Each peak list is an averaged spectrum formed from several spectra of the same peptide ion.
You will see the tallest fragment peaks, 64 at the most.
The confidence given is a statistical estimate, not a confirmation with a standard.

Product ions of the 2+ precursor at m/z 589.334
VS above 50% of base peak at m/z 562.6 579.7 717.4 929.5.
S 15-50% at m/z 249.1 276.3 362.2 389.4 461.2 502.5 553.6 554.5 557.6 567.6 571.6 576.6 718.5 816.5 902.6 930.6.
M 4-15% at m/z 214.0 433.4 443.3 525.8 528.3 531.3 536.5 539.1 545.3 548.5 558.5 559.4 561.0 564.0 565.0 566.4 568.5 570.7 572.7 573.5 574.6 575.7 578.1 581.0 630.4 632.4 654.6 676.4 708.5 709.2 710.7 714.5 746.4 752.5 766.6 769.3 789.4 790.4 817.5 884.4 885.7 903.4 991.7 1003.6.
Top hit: TM[Oxidation]LVSQLLTR
Confidence: confident, 99%
Modifications: oxidation on M2
Chemical formula: C50H92N14O16S
Calculated monoisotopic mass: 1176.6536 Da
Matched intensity: 48%
Bond coverage: 9 of 9
Protein match: DNA replication licensing factor mcm4 (mcm4, P29458)
Species: Schizosaccharomyces pombe
Residues whose order the peaks leave open: none
What each peak is: 276.3 -> y2, 389.4 -> y3, 502.5 -> y4, 630.4 -> y5, 717.4 -> y6, 816.5 -> y7, 929.5 -> y8, 539.1 -> y9^2, 249.1 -> b2, 362.2 -> b3, 461.2 -> b4, 676.4 -> b6, 789.4 -> b7, 902.6 -> b8, 1003.6 -> b9, 443.3 -> b4-18, 884.4 -> b8-18, 433.4 -> a4, 718.5 -> y6 isotope, 817.5 -> y7 isotope, 903.4 -> b8 isotope, 930.6 -> y8 isotope

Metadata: The biological source of the sample is Schizosaccharomyces pombe. The fragments were produced by CID. Fragment m/z values are accurate only to about 0.5.